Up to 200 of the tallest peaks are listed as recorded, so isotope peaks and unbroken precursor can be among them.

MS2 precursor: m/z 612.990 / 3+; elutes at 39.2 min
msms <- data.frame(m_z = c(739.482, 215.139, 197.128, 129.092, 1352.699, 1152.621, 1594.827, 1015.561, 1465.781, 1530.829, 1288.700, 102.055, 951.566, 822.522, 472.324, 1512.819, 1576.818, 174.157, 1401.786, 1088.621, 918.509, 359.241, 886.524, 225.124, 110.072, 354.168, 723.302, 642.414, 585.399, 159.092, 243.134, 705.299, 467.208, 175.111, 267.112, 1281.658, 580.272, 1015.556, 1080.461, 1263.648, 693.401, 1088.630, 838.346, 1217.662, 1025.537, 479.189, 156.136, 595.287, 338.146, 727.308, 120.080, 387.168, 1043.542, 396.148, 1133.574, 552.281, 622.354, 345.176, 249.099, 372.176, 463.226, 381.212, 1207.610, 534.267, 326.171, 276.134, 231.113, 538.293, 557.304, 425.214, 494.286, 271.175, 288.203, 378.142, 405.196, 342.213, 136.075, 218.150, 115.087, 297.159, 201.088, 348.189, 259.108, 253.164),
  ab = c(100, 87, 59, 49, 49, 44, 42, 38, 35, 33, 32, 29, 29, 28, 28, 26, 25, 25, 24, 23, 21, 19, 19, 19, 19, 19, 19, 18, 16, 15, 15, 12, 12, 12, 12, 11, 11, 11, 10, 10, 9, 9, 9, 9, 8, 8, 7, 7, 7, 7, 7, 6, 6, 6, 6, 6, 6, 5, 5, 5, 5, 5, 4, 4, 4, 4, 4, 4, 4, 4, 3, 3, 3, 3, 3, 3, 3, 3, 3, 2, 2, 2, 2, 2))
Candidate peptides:
  EIELAEHEM[Oxidation]PGLIAIR - 99%
Cleavages seen: 11 of 15
Precursor neutral mass: 1835.948 Da
Order not shown by the fragments: E1-I2, P10-L12, I15-R16
Peaks accounted for: a1 102.06, immonium H 110.07, int. AE 201.09, a2 215.14, b2-18 225.12, b2 243.13, y2-17 271.18, y2 288.20, int. AEH 338.15, y3-17 342.21, b3-18 354.17, y3 359.24, b3 372.18, y4 472.32, y7 739.48, y8-64 822.52, y8 886.52, y9-64 951.57, y9 1015.56, b9-18 1080.46, y10-64 1088.62, y10 1152.62, y11-64 1217.66, y11-18 1263.65, y11 1281.66, y12-64 1288.70, y12 1352.70, y13-64 1401.79, y13 1465.78, y14-64 1530.83, y14-18 1576.82, y14 1594.83
Probable co-eluting peptide: QFQFDGPPPQAGAIYAK, charge 3, m/z 612.31; its peaks: y2 218.15, b2 276.13, y3 381.21, y6 622.35, y9 918.51, y10 1015.56

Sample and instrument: The enzyme used for digestion was trypsin.